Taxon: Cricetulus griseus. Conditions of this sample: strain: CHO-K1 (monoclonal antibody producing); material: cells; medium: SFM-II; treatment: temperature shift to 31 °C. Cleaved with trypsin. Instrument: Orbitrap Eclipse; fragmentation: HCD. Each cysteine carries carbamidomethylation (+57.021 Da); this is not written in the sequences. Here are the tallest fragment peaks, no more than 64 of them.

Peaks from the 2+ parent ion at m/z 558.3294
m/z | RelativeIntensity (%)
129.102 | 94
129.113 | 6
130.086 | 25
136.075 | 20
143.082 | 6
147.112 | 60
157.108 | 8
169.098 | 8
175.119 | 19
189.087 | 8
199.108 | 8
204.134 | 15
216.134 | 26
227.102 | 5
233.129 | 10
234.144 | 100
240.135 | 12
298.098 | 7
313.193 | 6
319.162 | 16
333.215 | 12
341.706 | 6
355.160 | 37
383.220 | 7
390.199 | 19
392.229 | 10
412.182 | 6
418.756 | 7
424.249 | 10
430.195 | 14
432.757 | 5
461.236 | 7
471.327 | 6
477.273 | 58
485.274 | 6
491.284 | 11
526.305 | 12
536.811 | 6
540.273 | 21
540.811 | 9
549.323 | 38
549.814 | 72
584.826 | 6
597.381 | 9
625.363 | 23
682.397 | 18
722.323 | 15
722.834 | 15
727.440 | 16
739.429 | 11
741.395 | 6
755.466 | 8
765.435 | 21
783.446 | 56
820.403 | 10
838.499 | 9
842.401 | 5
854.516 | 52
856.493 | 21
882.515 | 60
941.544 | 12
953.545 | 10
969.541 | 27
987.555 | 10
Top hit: RLQQVGTVSK
Assignment confidence: 99%
Modified residues: none | Monoisotopic mass: 1114.6459 Da | Backbone bonds with an ion: 6 of 9 | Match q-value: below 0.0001 | Precursor neutral mass: 1114.644 Da | Order taken from the database: R1-Q4
Peak identities: 234.144 is y2, 129.102 is y1-H2O, 549.814 is precursor-NH3^2+, 882.515 is b8, 147.112 is y1, 783.446 is b7, 854.516 is a8, 549.323 is precursor-H2O^2+, 969.541 is b9, 216.134 is y2-H2O, 130.086 is y1-NH3, 765.435 is b7-H2O, 682.397 is b6, 333.215 is y3, 941.544 is y9-H2O, 526.305 is b4, 491.284 is y5, 392.229 is b7^2+, 383.220 is b7-H2O^2+, 485.274 is b9^2+, 313.193 is b5^2+, 341.706 is b6^2+, 129.113 is a1, 432.757 is b8-H2O^2+